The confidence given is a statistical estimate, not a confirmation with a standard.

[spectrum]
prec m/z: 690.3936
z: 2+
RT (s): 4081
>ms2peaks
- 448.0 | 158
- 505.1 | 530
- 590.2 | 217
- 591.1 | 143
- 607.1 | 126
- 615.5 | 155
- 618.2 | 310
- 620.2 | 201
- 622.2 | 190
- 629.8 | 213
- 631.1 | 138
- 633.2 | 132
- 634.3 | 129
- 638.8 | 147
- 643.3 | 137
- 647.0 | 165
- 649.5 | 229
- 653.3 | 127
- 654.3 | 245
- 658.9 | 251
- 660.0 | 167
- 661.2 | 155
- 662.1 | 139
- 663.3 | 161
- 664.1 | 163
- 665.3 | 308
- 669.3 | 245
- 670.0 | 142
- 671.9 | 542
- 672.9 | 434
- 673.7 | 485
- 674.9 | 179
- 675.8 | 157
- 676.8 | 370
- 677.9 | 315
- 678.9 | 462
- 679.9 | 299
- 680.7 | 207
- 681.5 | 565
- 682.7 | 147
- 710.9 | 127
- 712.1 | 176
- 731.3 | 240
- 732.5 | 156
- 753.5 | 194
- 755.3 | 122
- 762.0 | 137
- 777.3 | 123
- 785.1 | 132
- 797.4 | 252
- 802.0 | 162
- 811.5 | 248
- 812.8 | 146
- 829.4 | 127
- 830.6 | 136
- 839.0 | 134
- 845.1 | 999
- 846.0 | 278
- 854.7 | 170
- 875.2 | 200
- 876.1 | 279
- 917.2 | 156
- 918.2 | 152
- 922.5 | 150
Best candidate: ISYVDAILGTTVK
Certainty: 75%
Lower-ranked matches: VSYIDAILGTTVK (15%)
What each peak is, assuming the first: 681.5 -> p-18^2 | 505.1 -> y5 | 618.2 -> y6 | 731.3 -> y7 | 448.0 -> y4

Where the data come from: Cleavage enzyme: trypsin. The data were collected using CID fragmentation. Fragments were measured at unit resolution, so match them within 0.5 m/z.